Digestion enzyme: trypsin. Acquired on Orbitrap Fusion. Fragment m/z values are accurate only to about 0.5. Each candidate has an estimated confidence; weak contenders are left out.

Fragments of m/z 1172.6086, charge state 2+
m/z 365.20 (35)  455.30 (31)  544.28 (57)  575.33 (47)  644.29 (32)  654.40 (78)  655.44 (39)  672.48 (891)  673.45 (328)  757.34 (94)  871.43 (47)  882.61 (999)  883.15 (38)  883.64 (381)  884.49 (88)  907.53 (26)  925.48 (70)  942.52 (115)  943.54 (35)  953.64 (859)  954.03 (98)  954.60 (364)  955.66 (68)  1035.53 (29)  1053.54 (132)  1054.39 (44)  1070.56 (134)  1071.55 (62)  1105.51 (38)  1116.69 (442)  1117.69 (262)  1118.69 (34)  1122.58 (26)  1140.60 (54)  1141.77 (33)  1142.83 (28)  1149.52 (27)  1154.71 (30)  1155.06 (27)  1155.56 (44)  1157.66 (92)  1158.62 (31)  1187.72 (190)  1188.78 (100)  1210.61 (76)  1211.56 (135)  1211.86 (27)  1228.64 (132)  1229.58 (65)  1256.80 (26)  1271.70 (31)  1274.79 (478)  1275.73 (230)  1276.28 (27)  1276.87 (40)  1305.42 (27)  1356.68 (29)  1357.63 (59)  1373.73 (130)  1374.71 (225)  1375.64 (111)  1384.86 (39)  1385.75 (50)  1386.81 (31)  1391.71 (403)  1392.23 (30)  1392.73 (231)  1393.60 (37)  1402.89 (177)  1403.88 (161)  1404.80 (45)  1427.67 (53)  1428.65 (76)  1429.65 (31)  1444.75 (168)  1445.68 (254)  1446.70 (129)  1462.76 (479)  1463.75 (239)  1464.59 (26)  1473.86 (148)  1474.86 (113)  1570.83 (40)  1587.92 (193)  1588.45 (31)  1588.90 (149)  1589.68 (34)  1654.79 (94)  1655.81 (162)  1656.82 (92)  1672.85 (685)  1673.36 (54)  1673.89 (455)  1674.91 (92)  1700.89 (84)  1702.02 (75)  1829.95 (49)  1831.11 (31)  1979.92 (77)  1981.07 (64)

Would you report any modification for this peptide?
No reportable modification.

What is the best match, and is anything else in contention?
- ATNLDELNAQSAYAPLPPIFAK, near certain

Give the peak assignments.
y3 365.20 | y5 575.33 | y6 672.48 | y8 882.61 | y9 953.64 | y10 1116.69 | y11 1187.72 | y12 1274.79 | y13 1402.89 | y14 1473.86 | y15 1587.92 | y16 1700.89 | y17 1829.95 | b6 644.29 | b7 757.34 | b8 871.43 | b9 942.52 | b10 1070.56 | b11 1157.66 | b12 1228.64 | b13 1391.71 | b14 1462.76 | b16 1672.85 | y6-H2O 654.40 | y12-H2O 1256.80 | y13-H2O 1384.86 | y13-NH3 1385.75 | y15-NH3 1570.83 | b9-NH3 925.48 | b10-NH3 1053.54 | b11-NH3 1140.60 | b12-H2O 1210.61 | b12-NH3 1211.56 | b13-H2O 1373.73 | b13-NH3 1374.71 | b14-H2O 1444.75 | b14-NH3 1445.68 | b16-H2O 1654.79 | b16-NH3 1655.81 | y6+i 673.45 | b9+i 943.54 | b10-NH3+i 1054.39 | b10+i 1071.55 | y10+i 1117.69 | b11-NH3+i 1141.77 | b11+i 1158.62 | y11+i 1188.78 | b12+i 1229.58 | y12+i 1275.73 | b13-NH3+i 1375.64 | y13-NH3+i 1386.81 | y13+i 1403.88 | b14-NH3+i 1446.70 | b14+i 1463.75 | y14+i 1474.86 | b16-NH3+i 1656.82 | y16+i 1702.02 | y17+i 1831.11

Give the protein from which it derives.
Inosine-5'-monophosphate dehydrogenase (guaB, Q8G3N6, Bifidobacterium longum), residues 30 to 51.

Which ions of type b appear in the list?
b6, b7, b8, b9, b10, b11, b12, b13, b14 and b16.

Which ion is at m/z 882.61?
m/z 882.61 is identified as y8, representing the last 8 residues (PLPPIFAK), charge 1+.

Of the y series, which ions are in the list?
y3, y5, y6, y8, y9, y10, y11, y12, y13, y14, y15, y16 and y17.